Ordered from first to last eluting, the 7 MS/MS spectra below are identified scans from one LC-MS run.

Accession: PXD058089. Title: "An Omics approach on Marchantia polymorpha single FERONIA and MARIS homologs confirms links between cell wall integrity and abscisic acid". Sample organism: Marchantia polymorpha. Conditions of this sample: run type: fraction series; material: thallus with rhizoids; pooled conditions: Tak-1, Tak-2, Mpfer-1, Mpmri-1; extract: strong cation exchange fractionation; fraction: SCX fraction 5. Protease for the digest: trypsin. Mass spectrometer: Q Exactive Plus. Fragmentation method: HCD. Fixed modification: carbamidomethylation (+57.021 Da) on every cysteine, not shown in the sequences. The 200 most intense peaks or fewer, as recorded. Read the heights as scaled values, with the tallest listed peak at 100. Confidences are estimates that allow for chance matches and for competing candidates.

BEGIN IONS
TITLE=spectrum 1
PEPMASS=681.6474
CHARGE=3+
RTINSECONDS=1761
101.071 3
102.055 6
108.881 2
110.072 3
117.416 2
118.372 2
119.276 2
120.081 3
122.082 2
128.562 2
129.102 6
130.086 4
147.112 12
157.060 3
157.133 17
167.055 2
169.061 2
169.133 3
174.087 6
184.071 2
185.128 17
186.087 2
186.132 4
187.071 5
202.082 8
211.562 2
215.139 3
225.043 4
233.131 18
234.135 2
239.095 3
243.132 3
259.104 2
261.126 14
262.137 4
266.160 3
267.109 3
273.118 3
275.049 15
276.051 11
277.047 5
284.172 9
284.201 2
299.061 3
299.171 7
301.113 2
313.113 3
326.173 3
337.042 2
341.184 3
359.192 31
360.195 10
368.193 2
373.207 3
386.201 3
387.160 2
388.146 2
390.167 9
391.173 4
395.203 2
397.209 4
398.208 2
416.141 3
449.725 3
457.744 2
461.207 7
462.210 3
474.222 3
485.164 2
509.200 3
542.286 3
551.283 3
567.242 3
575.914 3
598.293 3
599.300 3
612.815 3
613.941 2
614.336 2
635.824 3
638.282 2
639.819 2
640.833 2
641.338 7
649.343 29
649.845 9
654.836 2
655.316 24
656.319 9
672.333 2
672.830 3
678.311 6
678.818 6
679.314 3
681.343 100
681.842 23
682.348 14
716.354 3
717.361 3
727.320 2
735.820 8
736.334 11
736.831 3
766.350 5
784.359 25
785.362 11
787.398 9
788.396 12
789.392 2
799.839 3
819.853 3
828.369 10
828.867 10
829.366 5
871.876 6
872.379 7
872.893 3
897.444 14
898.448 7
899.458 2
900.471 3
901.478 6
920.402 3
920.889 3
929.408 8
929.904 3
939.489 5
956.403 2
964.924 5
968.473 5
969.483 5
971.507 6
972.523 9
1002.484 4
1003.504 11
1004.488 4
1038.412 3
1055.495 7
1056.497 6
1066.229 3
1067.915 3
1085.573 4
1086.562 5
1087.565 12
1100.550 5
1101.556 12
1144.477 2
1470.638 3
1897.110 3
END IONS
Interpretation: LANSGQDGGGESALEGGQEHK isolated at M+2
Estimated confidence: high, 99%
Share of listed intensity explained: 34%
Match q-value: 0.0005
Measured neutral mass: 2041.920 Da (M+2 peak)
Marked peaks:
mz,ion
101.071,Q immonium
102.055,E immonium
110.072,H immonium
129.102,y1-18
130.086,y1-17
147.112,y1
157.133,a2
185.128,b2
186.132,b2 iso1
259.104,int. NSG
262.137,y4-18^2
266.160,y2-18
273.118,int. ANS
284.172,y2
299.171,b3
301.113,int. GQD
368.193,b4-18
386.201,b4
387.160,int. NSGQ
388.146,int. SGQD
395.203,y3-18
598.293,y5
599.300,y5 iso1
638.282,y6-17
655.316,y6
656.319,y6 iso1
678.311,y14^2
678.818,y14^2 iso1
679.314,y14^2 iso2
727.320,y15-17^2
735.820,y15^2
766.350,y7-18
784.359,y7
785.362,y7 iso1
799.839,y16^2
819.853,y17-17^2
828.369,y17^2
828.867,y17^2 iso1
829.366,y17^2 iso2
871.876,y18^2
872.379,y18^2 iso1
897.444,y8
898.448,y8 iso1
899.458,y8 iso2
920.402,y19-17^2
968.473,y9
969.483,y9 iso1
1055.495,y10
1056.497,y10 iso1
1144.477,b13
1470.638,y15

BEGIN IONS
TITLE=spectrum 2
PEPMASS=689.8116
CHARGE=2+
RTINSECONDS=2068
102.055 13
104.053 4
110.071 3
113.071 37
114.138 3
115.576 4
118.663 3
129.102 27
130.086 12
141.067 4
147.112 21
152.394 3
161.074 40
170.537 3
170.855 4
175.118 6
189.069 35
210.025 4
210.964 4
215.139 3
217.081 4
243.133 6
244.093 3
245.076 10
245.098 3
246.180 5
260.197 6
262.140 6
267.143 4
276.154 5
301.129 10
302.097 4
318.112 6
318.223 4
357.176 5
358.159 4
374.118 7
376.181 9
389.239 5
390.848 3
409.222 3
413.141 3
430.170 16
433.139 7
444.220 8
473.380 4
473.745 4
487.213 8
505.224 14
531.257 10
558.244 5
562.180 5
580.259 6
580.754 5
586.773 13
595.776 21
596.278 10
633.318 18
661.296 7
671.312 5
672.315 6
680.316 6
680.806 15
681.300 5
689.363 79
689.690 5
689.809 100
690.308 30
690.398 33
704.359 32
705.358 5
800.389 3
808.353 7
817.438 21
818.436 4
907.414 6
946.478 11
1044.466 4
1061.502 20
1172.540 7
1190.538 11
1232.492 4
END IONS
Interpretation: GMEDELAKENN(deam)K
Estimated confidence: high, 99%
Precursor mass error: +0.3 ppm
Share of listed intensity explained: 65%
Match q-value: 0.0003
Measured neutral mass: 1377.609 Da
Marked peaks:
mz,ion
102.055,E immonium
104.053,M immonium
129.102,y1-18
130.086,y1-17
147.112,y1
161.074,a2
189.069,b2
215.139,int. EL-28
217.081,int. ED-28
243.133,int. EL
244.093,int. EN
245.076,int. ED
262.140,y2
318.112,b3
358.159,int. DEL
374.118,int. EDE
376.181,y3
409.222,y7^2
433.139,b4
473.745,y8^2
487.213,y4-18
505.224,y4
531.257,y9^2
562.180,b5
586.773,y10-18^2
595.776,y10^2
596.278,y10^2 iso1
633.318,y5
661.296,y11^2
680.806,precursor-18^2
681.300,precursor-17^2
689.809,precursor^2
690.308,precursor^2 iso1
704.359,y6
705.358,y6 iso1
817.438,y7
818.436,y7 iso1
946.478,y8
1044.466,y9-17
1061.502,y9
1172.540,y10-18
1190.538,y10
1232.492,b11

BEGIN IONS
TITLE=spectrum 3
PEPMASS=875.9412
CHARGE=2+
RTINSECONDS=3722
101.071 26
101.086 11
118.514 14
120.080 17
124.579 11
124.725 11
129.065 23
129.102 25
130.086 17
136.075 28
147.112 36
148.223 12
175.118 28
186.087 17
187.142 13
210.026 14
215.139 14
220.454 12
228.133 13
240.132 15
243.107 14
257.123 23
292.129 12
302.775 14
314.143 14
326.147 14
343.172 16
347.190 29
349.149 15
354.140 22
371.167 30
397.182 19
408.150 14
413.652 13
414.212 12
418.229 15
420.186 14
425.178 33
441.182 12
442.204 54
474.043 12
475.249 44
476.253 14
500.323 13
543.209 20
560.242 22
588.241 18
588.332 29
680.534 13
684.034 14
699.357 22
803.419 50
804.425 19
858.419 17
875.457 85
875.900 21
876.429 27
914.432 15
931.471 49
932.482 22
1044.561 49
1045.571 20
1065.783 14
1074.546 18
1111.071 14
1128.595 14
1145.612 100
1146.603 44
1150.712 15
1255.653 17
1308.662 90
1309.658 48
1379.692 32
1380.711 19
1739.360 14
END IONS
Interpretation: AGQNAYTLQSQLGAAEK isolated at M+1
Estimated confidence: high, 99%
Share of listed intensity explained: 61%
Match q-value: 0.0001
Measured neutral mass: 1749.868 Da (M+1 peak)
Marked peaks:
mz,ion
101.071,a2
129.065,b2
129.102,y1-18
130.086,y1-17
136.075,Y immonium
147.112,y1
186.087,int. GQ
187.142,int. TL-28
215.139,int. TL
243.107,int. QN
257.123,b3
314.143,int. QNA
343.172,a4
347.190,y3
349.149,int. NAY
354.140,b4-17
371.167,b4
418.229,y4
425.178,b5-17
442.204,b5
475.249,y5
476.253,y5 iso1
588.241,b6-17
588.332,y6
699.357,y7-17
803.419,y8
804.425,y8 iso1
931.471,y9
932.482,y9 iso1
1044.561,y10
1045.571,y10 iso1
1128.595,y11-17
1145.612,y11
1308.662,y12
1309.658,y12 iso1
1379.692,y13

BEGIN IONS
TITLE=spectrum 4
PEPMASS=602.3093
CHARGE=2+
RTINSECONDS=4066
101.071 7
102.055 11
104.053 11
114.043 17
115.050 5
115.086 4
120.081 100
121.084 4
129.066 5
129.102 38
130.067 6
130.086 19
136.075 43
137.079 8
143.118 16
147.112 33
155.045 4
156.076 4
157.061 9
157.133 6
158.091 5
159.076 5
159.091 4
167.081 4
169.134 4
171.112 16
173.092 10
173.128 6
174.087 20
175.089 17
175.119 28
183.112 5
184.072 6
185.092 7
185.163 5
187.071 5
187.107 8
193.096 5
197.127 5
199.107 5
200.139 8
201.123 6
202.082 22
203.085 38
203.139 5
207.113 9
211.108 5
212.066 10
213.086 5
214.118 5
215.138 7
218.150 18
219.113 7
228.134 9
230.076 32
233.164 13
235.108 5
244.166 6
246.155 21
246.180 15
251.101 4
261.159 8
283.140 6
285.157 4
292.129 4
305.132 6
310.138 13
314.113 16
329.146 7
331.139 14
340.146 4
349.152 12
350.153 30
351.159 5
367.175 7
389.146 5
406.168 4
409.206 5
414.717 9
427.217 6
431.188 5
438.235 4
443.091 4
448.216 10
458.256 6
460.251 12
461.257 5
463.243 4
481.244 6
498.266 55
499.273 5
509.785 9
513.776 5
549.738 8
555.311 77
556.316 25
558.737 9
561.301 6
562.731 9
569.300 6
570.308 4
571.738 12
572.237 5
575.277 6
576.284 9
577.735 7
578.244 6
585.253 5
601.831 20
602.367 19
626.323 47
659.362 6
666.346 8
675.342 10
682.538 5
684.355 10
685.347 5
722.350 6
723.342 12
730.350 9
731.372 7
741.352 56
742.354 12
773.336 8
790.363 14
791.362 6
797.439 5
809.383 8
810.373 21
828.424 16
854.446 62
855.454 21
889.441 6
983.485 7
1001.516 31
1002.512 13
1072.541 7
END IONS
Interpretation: NSFGLEPPDVK isolated at M+1
Estimated confidence: high, 99%
Share of listed intensity explained: 29%
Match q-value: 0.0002
Measured neutral mass: 1202.604 Da (M+1 peak)
Marked peaks:
mz,ion
102.055,E immonium
120.081,F immonium
121.084,F immonium iso1
129.102,y1-18
130.086,y1-17
147.112,y1
174.087,a2
184.072,b2-18
202.082,b2
246.180,y2
292.129,int. SFG
310.138,int. PPD
331.139,b3-18
349.152,b3
389.146,b4-17
406.168,b4
409.206,int. PPDV
458.256,y4
555.311,y5
556.316,y5 iso1
666.346,y6-18
684.355,y6
797.439,y7
1001.516,y9
1002.512,y9 iso1

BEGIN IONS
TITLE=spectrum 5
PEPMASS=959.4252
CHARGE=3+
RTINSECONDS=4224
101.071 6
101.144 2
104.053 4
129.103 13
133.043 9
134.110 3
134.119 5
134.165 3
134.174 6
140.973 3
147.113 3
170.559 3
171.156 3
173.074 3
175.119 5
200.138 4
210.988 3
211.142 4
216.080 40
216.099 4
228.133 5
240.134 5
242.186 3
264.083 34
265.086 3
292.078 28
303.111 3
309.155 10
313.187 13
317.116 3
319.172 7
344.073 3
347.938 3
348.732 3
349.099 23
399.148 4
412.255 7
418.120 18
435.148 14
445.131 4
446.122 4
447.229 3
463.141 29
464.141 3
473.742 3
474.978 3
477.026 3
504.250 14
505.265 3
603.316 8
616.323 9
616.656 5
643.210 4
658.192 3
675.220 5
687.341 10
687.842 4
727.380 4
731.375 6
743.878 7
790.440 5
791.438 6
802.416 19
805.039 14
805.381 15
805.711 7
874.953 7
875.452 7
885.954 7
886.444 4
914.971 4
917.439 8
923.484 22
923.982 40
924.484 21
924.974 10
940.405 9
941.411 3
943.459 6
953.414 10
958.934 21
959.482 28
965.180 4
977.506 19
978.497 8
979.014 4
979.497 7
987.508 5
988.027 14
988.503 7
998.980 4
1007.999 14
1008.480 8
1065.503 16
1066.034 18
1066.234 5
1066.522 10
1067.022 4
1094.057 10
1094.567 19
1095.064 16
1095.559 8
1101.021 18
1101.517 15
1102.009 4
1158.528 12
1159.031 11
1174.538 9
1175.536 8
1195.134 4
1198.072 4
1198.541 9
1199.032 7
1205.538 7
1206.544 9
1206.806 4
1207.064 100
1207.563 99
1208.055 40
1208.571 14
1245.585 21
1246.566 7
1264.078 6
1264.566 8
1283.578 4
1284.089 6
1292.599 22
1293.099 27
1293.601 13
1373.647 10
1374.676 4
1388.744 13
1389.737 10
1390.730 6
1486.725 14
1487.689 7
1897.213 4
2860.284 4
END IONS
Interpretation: CMGNPDADEDNAVLKAEQDAQVGQGSR isolated at M+1
Estimated confidence: high, 99%
Share of listed intensity explained: 52%
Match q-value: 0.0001
Measured neutral mass: 2875.254 Da (M+1 peak)
Marked peaks:
mz,ion
101.071,Q immonium
104.053,M immonium
133.043,a1
175.119,y1
200.138,int. KA
228.133,int. QV
242.186,int. LK
264.083,a2
265.086,a2 iso1
292.078,b2
303.111,int. MGN
319.172,y3
349.099,b3
399.148,int. PDAD
435.148,a4
445.131,b4-18
446.122,b4-17
447.229,y4
463.141,b4
464.141,b4 iso1
504.250,y5
603.316,y6
658.192,b6-17
675.220,b6
687.341,y13^2
687.842,y13^2 iso1
731.375,y7
743.878,y14^2
802.416,y8
885.954,y17^2
917.439,y9
943.459,y18^2
953.414,precursor-17^3
998.980,y19-18^2
1007.999,y19^2
1065.503,y20^2
1101.021,y21^2
1101.517,y21^2 iso1
1102.009,y21^2 iso2
1158.528,y22^2
1159.031,y22^2 iso1
1174.538,y11
1175.536,y11 iso1
1198.072,y23-18^2
1198.541,y23-17^2
1199.032,y23-17^2 iso1
1207.064,y23^2
1207.563,y23^2 iso1
1208.055,y23^2 iso2
1245.585,y12
1264.078,y24^2
1283.578,y25-18^2
1284.089,y25-18^2 iso1
1292.599,y25^2
1293.099,y25^2 iso1
1293.601,y25^2 iso2

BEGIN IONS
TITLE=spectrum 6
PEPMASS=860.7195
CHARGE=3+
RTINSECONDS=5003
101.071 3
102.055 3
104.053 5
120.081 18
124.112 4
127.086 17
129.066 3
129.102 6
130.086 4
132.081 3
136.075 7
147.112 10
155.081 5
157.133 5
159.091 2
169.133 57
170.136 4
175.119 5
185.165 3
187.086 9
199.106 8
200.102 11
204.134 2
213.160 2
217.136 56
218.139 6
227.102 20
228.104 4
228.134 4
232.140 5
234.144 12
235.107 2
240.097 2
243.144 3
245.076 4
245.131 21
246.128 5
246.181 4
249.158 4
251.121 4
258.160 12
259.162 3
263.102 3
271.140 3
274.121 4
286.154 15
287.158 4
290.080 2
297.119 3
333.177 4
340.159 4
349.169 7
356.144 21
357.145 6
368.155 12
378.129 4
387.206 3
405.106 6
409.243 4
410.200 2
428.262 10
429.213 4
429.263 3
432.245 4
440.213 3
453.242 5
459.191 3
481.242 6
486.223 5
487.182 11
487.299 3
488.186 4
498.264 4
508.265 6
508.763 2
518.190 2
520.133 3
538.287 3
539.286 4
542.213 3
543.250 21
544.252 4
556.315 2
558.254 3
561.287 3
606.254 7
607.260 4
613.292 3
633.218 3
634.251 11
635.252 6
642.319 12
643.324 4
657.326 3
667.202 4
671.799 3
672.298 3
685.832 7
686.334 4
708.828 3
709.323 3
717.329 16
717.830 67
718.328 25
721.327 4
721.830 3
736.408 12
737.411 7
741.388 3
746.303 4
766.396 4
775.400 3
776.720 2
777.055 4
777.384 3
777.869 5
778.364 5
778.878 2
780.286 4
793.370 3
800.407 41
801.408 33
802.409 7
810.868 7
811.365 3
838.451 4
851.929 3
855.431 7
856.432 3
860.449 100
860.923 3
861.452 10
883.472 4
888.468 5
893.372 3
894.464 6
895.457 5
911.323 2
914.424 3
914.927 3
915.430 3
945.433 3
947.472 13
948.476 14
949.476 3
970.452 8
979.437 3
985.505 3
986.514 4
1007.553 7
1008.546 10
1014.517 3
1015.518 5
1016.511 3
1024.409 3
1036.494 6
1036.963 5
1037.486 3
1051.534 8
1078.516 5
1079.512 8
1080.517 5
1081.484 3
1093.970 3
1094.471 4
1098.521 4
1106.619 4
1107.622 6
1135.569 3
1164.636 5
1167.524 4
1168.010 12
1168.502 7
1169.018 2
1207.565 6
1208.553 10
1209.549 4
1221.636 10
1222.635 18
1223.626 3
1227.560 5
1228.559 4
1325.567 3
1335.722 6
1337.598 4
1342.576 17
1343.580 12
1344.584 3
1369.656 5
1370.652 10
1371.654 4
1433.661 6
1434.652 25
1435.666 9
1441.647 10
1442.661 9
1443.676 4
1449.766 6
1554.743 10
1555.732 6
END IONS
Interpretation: LMFDDECILVDEQDNVVGHDSK isolated at M+2
Estimated confidence: high, 99%
Share of listed intensity explained: 25%
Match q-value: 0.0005
Measured neutral mass: 2579.137 Da (M+2 peak)
Marked peaks:
mz,ion
101.071,Q immonium
102.055,E immonium
104.053,M immonium
120.081,F immonium
129.102,y1-18
130.086,y1-17
147.112,y1
217.136,a2
218.139,a2 iso1
234.144,y2
235.107,y4-17^2
245.131,b2
349.169,y3
378.129,int. FDD
387.206,int. CIL
405.106,int. DEC
486.223,y4
518.190,int. DECI
520.133,int. DDEC
543.250,y5
544.252,y5 iso1
642.319,y6
643.324,y6 iso1
671.799,y12^2
672.298,y12^2 iso1
721.327,y13^2
721.830,y13^2 iso1
741.388,y7
777.869,y14^2
778.364,y14^2 iso1
855.431,y8
856.432,y8 iso1
911.323,b7
914.424,y16^2
914.927,y16^2 iso1
915.430,y16^2 iso2
970.452,y9
1024.409,b8
1081.484,y10-17
1093.970,y19^2
1094.471,y19^2 iso1
1098.521,y10
1167.524,y20^2
1227.560,y11
1228.559,y11 iso1
1325.567,y12-17
1342.576,y12
1343.580,y12 iso1
1344.584,y12 iso2
1441.647,y13
1442.661,y13 iso1
1443.676,y13 iso2
1554.743,y14

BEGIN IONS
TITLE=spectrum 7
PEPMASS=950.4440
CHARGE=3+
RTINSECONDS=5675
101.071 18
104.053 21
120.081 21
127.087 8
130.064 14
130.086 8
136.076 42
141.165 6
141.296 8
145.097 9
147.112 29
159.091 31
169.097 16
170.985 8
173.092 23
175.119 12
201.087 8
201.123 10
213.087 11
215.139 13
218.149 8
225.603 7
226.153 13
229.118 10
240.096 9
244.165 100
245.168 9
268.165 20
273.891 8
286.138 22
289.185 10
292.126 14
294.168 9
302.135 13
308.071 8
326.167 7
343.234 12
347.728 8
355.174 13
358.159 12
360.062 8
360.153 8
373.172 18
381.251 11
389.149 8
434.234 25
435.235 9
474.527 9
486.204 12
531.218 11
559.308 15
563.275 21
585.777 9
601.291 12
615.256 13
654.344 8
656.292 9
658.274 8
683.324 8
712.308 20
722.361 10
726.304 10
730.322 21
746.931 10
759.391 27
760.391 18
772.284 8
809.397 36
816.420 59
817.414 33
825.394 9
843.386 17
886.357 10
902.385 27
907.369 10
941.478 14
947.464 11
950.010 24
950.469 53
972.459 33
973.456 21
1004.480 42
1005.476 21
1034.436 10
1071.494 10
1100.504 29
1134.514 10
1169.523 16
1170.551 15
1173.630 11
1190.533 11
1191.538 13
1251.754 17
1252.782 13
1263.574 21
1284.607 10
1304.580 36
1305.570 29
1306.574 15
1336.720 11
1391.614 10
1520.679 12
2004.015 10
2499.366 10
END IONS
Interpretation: TAEALDELPAWMEQYQYSYSEVPK isolated at M+1
Estimated confidence: high, 99%
Share of listed intensity explained: 37%
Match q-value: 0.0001
Measured neutral mass: 2848.310 Da (M+1 peak)
Marked peaks:
mz,ion
101.071,Q immonium
104.053,M immonium
130.086,y1-17
136.076,Y immonium
145.097,a2
147.112,y1
159.091,W immonium
173.092,b2
226.153,y2-18
244.165,y2
245.168,y2 iso1
302.135,b3
326.167,int. EVP
343.234,y3
355.174,int. PAW
358.159,int. LDE
373.172,b4
389.149,int. MEQ
559.308,y5
601.291,b6
615.256,int. PAWME
712.308,b7-18
722.361,y6
730.322,b7
809.397,y7
825.394,b8-18
972.459,y8
973.456,y8 iso1
1100.504,y9
1263.574,y10
1520.679,y12